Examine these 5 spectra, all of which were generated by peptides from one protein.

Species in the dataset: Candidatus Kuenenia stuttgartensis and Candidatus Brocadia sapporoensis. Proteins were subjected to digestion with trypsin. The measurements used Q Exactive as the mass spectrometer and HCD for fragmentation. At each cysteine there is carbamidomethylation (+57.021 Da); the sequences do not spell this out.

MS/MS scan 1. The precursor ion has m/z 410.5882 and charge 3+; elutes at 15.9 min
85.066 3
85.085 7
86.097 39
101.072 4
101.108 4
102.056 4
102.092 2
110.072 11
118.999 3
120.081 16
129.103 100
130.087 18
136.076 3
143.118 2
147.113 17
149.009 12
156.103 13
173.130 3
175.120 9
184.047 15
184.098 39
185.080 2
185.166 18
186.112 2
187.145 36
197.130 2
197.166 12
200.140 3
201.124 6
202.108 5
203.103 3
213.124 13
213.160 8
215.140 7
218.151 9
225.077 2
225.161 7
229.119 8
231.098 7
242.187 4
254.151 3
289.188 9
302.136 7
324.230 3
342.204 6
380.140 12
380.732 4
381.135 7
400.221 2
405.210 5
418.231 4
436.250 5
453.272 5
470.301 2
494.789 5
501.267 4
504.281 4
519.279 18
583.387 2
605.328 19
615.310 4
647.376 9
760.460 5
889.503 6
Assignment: KLVEIKTEAAK
Assignment confidence: 0.99
Matched peaks: {"immonium L/I": 86.097, "a1": 101.108, "immonium E": 102.056, "y1-H2O": 129.103, "y1-NH3": 130.087, "y1": 147.113, "y2-H2O": 200.140, "y2-NH3": 201.124, "y2": 218.151, "b2-NH3": 225.161, "b2": 242.187, "y3": 289.188, "int. TEA": 302.136, "b3-NH3": 324.230, "int. LVE": 342.204, "y7++": 380.732, "y4-H2O": 400.221, "y4": 418.231, "y8-H2O++": 436.250, "b4-NH3": 453.272, "b4": 470.301, "y9++": 494.789, "y5-H2O": 501.267, "y5": 519.279, "b5": 583.387, "y6": 647.376, "y7": 760.460, "y8": 889.503}

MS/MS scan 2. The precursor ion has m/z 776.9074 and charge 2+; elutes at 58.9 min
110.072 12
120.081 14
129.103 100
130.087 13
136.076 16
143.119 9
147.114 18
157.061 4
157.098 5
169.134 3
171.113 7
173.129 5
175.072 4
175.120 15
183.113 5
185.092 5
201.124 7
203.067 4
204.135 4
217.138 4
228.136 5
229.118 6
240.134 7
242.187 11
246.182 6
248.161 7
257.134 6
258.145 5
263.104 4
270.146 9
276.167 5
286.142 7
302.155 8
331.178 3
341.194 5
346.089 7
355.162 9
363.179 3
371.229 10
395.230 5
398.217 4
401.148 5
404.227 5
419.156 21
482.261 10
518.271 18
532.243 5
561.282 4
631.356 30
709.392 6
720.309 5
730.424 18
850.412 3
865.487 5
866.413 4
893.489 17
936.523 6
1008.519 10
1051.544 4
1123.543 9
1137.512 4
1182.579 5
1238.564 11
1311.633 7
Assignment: LKEMDAGVNLSFTK
Assignment confidence: 0.99
Matched peaks: {"immonium F": 120.081, "y1-H2O": 129.103, "y1-NH3": 130.087, "y1": 147.114, "int. AGV": 228.136, "b2": 242.187, "y2": 248.161, "b3": 371.229, "y3": 395.230, "y4": 482.261, "y6": 709.392, "y8": 865.487, "y9": 936.523, "y10": 1051.544, "y11": 1182.579, "y12": 1311.633}

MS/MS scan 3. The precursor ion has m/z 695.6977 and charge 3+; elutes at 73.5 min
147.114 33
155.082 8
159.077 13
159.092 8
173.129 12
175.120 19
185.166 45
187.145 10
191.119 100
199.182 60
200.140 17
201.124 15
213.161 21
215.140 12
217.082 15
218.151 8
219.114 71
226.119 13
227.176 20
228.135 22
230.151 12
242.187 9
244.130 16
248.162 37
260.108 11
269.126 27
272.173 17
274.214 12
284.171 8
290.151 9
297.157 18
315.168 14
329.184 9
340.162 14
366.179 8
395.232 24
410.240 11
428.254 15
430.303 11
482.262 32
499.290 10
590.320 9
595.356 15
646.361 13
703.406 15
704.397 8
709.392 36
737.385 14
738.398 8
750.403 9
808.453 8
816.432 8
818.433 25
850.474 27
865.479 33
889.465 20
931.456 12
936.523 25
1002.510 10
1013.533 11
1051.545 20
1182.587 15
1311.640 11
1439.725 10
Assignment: FAADKLKEMDAGVNLSFTK
Assignment confidence: 0.99
Matched peaks: {"y1": 147.114, "int. LS-CO": 173.129, "a2": 191.119, "int. NL-CO": 200.140, "int. LS": 201.124, "b2": 219.114, "int. NL": 228.135, "y2-H2O": 230.151, "int. KL": 242.187, "int. DK": 244.130, "y2": 248.162, "b3": 290.151, "b6-NH3++": 315.168, "y3": 395.232, "int. ADKL": 428.254, "y4": 482.262, "y5": 595.356, "b6": 646.361, "y6": 709.392, "y7": 808.453, "y8": 865.479, "y16-H2O++": 889.465, "y9": 936.523, "y10": 1051.545, "y11": 1182.587, "y12": 1311.640, "y13": 1439.725}

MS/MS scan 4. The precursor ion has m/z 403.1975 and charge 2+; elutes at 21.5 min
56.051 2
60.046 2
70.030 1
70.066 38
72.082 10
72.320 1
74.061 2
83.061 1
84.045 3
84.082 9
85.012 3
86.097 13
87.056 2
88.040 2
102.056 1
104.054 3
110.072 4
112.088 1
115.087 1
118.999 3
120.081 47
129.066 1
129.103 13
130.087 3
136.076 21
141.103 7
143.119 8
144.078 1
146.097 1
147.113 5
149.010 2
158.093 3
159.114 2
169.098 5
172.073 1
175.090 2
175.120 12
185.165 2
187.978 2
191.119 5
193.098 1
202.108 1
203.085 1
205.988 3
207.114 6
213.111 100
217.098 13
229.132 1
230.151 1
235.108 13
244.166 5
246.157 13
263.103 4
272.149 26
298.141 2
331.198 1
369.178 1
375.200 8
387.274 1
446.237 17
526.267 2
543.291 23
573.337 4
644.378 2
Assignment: FDPAEAR
Assignment confidence: 0.99
Matched peaks: {"immonium P": 70.066, "immonium E-H2O": 84.045, "immonium D": 88.040, "immonium E": 102.056, "immonium R-NH3": 112.088, "immonium F": 120.081, "int. PA-CO": 141.103, "y1-NH3": 158.093, "int. PA": 169.098, "y1": 175.120, "y2-NH3": 229.132, "a2": 235.108, "y2": 246.157, "b2": 263.103, "y5++": 272.149, "int. PAE": 298.141, "int. PAEA": 369.178, "y3": 375.200, "y4": 446.237, "y5-NH3": 526.267, "y5": 543.291}

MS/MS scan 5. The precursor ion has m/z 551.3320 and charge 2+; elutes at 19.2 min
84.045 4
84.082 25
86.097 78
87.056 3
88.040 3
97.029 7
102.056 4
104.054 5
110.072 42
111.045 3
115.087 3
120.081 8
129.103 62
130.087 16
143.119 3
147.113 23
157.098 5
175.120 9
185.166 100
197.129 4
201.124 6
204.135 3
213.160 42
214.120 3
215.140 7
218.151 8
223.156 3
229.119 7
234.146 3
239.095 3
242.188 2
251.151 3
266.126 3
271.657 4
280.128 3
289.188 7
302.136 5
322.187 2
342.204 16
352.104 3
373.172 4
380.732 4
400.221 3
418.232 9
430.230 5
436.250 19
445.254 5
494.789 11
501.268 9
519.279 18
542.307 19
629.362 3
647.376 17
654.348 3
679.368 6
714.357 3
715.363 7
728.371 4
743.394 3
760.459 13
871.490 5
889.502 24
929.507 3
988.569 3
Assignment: LVEIKTEAAK
Assignment confidence: 0.99
Matched peaks: {"immonium E-H2O": 84.045, "immonium K-NH3": 84.082, "immonium L/I": 86.097, "immonium E": 102.056, "y1-H2O": 129.103, "y1-NH3": 130.087, "y1": 147.113, "a2": 185.166, "y2-NH3": 201.124, "b2": 213.160, "y2": 218.151, "int. VE": 229.119, "int. IK": 242.188, "y3": 289.188, "int. TEA": 302.136, "b3": 342.204, "int. TEAA": 373.172, "y7++": 380.732, "y4-H2O": 400.221, "y4": 418.232, "int. KTEA": 430.230, "y8-H2O++": 436.250, "y8++": 445.254, "y9++": 494.789, "y5-H2O": 501.268, "y5": 519.279, "y6-H2O": 629.362, "y6": 647.376, "y7": 760.459, "y8-H2O": 871.490, "y8": 889.502, "y9": 988.569}

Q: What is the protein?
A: Hydroxylamine oxidoreductase (hao, Q1PX48, Kuenenia stuttgartiensis).

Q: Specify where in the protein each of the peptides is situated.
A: FDPAEAR (243-249), FAADKLKEMDAGVNLSFTK (354-372), LKEMDAGVNLSFTK (359-372), KLVEIKTEAAK (462-472), LVEIKTEAAK (463-472).

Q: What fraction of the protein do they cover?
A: Covered: 37 of 536 residues = 7%.